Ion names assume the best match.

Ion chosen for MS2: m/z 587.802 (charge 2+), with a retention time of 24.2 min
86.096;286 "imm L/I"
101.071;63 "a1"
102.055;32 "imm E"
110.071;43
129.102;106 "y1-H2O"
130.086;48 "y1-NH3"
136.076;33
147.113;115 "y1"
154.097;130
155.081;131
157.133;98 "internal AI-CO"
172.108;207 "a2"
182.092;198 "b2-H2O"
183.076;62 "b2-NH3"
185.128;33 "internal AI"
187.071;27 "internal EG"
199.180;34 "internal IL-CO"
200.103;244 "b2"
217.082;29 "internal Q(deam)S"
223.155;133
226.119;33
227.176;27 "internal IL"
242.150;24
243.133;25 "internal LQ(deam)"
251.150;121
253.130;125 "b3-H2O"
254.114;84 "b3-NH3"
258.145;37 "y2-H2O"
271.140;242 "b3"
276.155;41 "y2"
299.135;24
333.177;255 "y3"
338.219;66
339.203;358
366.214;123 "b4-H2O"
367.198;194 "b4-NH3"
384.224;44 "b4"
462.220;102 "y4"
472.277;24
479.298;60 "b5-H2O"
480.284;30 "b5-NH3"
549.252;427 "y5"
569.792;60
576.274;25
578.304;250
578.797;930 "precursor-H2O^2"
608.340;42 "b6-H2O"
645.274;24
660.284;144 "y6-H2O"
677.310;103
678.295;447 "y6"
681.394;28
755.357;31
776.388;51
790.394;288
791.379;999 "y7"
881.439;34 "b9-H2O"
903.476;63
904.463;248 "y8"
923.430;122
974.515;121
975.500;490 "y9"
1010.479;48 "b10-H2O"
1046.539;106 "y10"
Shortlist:
* QAAILQ(deam)SEGEK, 0.99
Chemical formula: C49H83N13O20; Theoretical neutral mass: 1173.5877 Da; Order not fixed by the main ion series: none

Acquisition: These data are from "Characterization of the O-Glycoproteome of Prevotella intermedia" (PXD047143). The material is from Prevotella intermedia ATCC 25611 = DSM 20706. Sample conditions: strain: ATCC 25611. Protease used: trypsin. Instrument = Orbitrap Fusion Lumos.